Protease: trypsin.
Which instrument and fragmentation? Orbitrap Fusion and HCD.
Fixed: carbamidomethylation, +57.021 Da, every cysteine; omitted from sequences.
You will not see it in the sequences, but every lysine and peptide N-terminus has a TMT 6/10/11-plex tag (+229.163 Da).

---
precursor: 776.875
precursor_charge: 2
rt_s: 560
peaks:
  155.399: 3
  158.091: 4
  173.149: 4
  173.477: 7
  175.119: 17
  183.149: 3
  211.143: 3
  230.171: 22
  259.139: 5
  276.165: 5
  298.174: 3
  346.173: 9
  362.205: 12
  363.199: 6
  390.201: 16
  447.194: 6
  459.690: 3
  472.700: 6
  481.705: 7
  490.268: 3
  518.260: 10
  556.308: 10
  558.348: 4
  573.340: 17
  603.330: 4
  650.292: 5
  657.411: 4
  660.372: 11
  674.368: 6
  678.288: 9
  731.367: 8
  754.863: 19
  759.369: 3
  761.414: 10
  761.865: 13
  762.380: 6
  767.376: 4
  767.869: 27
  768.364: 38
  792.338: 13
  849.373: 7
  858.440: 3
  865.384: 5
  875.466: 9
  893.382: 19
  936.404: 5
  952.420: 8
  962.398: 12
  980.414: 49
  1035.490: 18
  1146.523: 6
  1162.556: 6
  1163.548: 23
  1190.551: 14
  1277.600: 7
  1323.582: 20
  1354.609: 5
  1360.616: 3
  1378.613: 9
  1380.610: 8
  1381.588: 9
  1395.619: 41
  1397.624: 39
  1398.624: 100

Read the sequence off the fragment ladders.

A precursor at m/z 776.875 with charge 2+ means a neutral mass of 1551.735 Da.

Start at 19.018 (water plus a proton) and follow the y series from the C-terminus:
y1 175.119: +156.101 = R
y2 276.165: +101.046 = T
y3 363.199: +87.034 = S
y5 573.340: +210.141 = possibly L/I + P (order not shown)
y6 660.372: +87.032 = S
y7 761.414: +101.042 = T
y8 875.466: +114.052 = N
y9 1035.490: +160.024 = C(+57.02)
y10 1163.548: +128.058 = Q
From: last y ion; to: whole peptide (MH+); difference: 389.19 = C(+57.02) with the terminal +229.16

Series: b; read from: N-terminus; start: a proton (1.007):
b1 390.201: +389.194 = C(+57.02) with the terminal +229.16
b2 518.260: +128.059 = Q
b3 678.288: +160.028 = C(+57.02)
b4 792.338: +114.050 = N
b5 893.382: +101.044 = T
b6 980.414: +87.032 = S
b8 1190.551: +210.137 = possibly L/I + P (order not shown)
Last b -> MH+ - H2O (whole peptide): 344.18 = a stretch of undetermined residues

These steps get as far as CQCNTS[210.137]STR, leaving the gaps open.

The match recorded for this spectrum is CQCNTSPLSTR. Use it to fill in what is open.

PL accounts for the 210.137 gap (calc. 210.137).
The peptide's calculated mass is 1551.734 Da.

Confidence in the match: secure, 99%
Fragment matches: b6 980.41, precursor-NH3++ 768.36, precursor-H2O++ 767.87, y10 1163.55, whole tag 230.17, b5 893.38, y9 1035.49, y1 175.12, y5 573.34, b1 390.20, b8 1190.55, b4 792.34, b6-H2O 962.40, a1 362.21, y6 660.37, y5-NH3 556.31, y7 761.41, b2 518.26, b3 678.29, y8 875.47, y3-NH3 346.17, a6 952.42, a8 1162.56, y3 363.20, y10-NH3 1146.52, a3 650.29, a5 865.38, y2-NH3 259.14, y2 276.17, y1-NH3 158.09, y8-NH3 858.44, b10-H2O 1360.62, internal PL 211.14, a2 490.27, internal SPL 298.17, internal PL-CO 183.15